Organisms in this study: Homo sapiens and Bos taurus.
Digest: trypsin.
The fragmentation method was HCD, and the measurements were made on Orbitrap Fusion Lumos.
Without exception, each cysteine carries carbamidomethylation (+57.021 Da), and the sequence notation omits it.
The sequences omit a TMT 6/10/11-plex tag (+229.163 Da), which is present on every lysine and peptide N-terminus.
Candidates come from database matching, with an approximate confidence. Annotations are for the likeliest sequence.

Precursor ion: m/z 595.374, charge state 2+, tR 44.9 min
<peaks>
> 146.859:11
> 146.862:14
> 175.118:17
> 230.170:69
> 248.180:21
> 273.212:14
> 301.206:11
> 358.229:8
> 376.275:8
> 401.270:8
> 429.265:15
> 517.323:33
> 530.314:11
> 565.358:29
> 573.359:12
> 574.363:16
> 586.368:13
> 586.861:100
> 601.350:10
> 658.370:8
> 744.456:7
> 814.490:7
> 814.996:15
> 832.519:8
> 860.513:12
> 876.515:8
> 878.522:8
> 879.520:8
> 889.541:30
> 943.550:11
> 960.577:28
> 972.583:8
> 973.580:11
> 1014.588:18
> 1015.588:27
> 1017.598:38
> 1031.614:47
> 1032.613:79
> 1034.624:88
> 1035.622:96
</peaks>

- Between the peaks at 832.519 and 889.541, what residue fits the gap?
  The gap amounts to 57.022; the matching residue is glycine (G) at residue mass 57.021.

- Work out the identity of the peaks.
  y1 (175.12) | intact tag (230.17) | a1 (273.21) | b1 (301.21) | b2 (358.23) | a3 (401.27) | b3 (429.27) | b4 (530.31) | a5 (573.36) | precursor-H2O++ (586.37) | precursor-NH3++ (586.86) | b5 (601.35) | b6 (658.37) | y5-NH3 (744.46) | y6 (832.52) | y7 (889.54)

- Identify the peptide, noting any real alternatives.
    AGATAGKR, 0.99

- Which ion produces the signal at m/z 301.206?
  The signal at m/z 301.206 is annotated b1: the first residue (A), charge 1+.

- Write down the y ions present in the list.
  y1, y6 and y7.

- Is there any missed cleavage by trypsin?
  1: after K7.